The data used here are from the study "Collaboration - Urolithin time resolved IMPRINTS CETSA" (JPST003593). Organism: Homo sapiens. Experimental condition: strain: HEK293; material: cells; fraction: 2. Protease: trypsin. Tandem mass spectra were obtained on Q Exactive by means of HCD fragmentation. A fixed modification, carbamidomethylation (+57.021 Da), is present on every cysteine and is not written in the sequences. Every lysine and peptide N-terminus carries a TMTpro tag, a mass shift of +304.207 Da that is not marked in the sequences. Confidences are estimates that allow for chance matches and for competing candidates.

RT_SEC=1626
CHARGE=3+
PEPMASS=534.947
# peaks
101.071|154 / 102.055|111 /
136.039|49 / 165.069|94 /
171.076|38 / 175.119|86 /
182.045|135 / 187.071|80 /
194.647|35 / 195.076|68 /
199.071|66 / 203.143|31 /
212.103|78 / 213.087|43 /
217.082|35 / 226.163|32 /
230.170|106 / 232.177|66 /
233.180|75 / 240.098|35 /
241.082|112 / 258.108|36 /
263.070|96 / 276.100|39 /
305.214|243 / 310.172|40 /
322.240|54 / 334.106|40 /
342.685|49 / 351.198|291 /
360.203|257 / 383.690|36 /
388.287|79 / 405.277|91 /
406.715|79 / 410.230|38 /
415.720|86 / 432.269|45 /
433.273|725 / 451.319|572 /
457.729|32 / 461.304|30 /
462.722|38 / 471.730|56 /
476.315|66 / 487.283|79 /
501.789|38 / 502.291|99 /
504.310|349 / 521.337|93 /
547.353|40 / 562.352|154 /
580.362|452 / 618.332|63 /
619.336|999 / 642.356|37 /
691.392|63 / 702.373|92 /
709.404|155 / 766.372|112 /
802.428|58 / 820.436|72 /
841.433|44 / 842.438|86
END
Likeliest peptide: QADM(+15.99)QEEK
Reliability: 0.99
Runners-up: none close
Modifications: oxidation on M4; Molecular formula: C54[13C]14H113N13[15N]4O24S; Calculated monoisotopic mass: 1601.8216 Da; Bonds covered: 7 of 7; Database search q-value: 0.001; Species: Homo sapiens; Precursor neutral mass: 1601.819 Da
Ion assignments: 619.336: b3; 433.273: b1; 451.319: y1; 580.362: y2; 504.310: b2; 305.214: whole tag; 709.404: y3; 562.352: y2-18; 101.071: Imm-Q; 766.372: b4; 102.055: Imm-E; 263.070: internal DM(+15.99); 702.373: b4-64; 405.277: a1; 187.071: internal AD; 487.283: b2-17; 820.436: y4-17; 476.315: a2; 691.392: y3-18; 334.106: internal ADM(+15.99); 276.100: internal M(+15.99)Q; 410.230: y4-18^2; 258.108: internal QE; 240.098: internal QE-18; 226.163: y1^2